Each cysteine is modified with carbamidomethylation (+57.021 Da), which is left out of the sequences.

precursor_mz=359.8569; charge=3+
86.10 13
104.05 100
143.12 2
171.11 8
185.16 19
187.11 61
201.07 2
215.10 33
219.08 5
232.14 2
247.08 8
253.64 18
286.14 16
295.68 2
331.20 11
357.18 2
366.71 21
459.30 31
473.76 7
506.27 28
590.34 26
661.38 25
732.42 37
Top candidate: MDVAAMVGRK (prob. 99%)
Modifications: none
Formula: C44H80N14O13S2
Theoretical neutral mass: 1076.5471 Da
Precursor error: +1.7 ppm
Matched intensity: 83%
Bond coverage: 6 of 9
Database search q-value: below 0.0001
Observed mass: 1076.549 Da
Peak identities: y4 at 459.30 | y5 at 590.34 | y5^2+ at 295.68 | y6 at 661.38 | y6^2+ at 331.20 | y7 at 732.42 | y7^2+ at 366.71 | y9^2+ at 473.76 | b2 at 247.08 | a2 at 219.08 | internal VA-CO at 143.12 | internal VA at 171.11 | internal DV-CO at 187.11 | internal DV at 215.10 | internal DVA at 286.14 | internal DVAA at 357.18 | imm. M at 104.05

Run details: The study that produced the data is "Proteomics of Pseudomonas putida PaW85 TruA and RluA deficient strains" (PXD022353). The material is from Pseudomonas putida KT2440. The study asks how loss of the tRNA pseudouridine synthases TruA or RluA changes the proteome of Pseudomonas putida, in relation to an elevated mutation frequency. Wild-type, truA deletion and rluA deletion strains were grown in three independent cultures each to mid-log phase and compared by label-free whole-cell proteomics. Sample details: strain: PaW85 (KT2440 isogenic); material: whole cells; genotype: rluA deletion; medium: M9 glucose + casamino acids; time: mid-log phase. The peptides result from digestion with trypsin. Which instrument? LTQ Orbitrap XL.